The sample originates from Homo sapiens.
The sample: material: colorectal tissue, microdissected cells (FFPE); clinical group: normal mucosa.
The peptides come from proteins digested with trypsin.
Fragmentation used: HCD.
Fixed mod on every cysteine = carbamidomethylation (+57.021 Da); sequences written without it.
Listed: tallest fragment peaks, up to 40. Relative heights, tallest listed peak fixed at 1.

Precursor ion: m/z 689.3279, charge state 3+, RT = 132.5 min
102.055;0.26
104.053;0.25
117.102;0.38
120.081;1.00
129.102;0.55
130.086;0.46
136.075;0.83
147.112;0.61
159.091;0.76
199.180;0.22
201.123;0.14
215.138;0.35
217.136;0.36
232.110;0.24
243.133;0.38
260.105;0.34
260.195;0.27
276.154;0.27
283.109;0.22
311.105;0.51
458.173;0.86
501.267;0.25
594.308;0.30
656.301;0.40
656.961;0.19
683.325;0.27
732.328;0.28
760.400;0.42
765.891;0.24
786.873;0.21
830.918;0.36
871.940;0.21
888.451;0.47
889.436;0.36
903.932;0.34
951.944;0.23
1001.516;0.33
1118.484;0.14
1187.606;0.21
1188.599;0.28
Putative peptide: VCM[+15.9949]EETLWLQDNIRDK (0.90)
Monoisotopic mass: 2064.9609 Da
Precursor error: +0.5 ppm
Share of listed intensity explained: 47%
From protein: Integrin alpha-6 (ITGA6, P23229)
Position in protein: 600-615
Protein's organism: Homo sapiens
Residues the ladder does not order: M3-E4, E5-L7, D11-D15
Interpreted peaks:
imm. E 102.055
imm. M 104.053
y1-H2O 129.102
y1-NH3 130.086
y1 147.112
imm. W 159.091
a2 232.110
b2 260.105
y8++ 501.267
y9++ 594.308
y15+++ 656.301
parent-H2O+++ 683.325
y6 760.400
y12++ 765.891
y7 888.451
y14++ 903.932
y8 1001.516
y9 1187.606
y9 M+1 1188.599